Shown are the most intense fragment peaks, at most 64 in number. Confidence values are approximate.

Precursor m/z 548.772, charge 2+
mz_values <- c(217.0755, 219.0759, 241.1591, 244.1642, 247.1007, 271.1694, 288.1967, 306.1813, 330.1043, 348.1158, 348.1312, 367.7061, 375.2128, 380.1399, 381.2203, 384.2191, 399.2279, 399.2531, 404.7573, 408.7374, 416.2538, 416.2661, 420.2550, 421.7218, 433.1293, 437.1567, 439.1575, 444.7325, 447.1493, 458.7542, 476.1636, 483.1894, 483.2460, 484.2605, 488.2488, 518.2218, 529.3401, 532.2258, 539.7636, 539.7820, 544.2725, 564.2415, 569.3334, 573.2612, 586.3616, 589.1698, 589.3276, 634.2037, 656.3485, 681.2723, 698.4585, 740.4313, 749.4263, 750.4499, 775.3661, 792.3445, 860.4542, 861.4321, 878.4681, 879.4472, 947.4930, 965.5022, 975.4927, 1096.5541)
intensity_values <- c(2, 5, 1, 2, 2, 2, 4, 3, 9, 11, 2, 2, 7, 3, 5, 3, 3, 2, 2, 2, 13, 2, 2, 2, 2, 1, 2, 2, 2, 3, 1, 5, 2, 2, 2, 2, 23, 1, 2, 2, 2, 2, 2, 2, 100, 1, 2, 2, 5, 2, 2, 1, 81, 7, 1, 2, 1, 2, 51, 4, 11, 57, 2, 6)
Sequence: MSEYGLQLR (confidence 0.99)
Mods: none; Elemental formula: C47H77N13O15S; Share of listed intensity explained: 78%; Measured neutral mass: 1095.529 Da
Peak labels:
ion	m/z
b2	219.0759
y2-NH3	271.1694
y2	288.1967
b3-H2O	330.1043
b3	348.1158
y6^2+	375.2128
int(SEY)	380.1399
y3-NH3	399.2279
y3	416.2661
y8^2+	483.2460
y4	529.3401
prec-H2O^2+	539.7636
y5-NH3	569.3334
y5	586.3616
b6	681.2723
y6	749.4263
y7-H2O	860.4542
y7-NH3	861.4321
y7	878.4681
y8-H2O	947.4930
y8	965.5022

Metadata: enzyme=trypsin.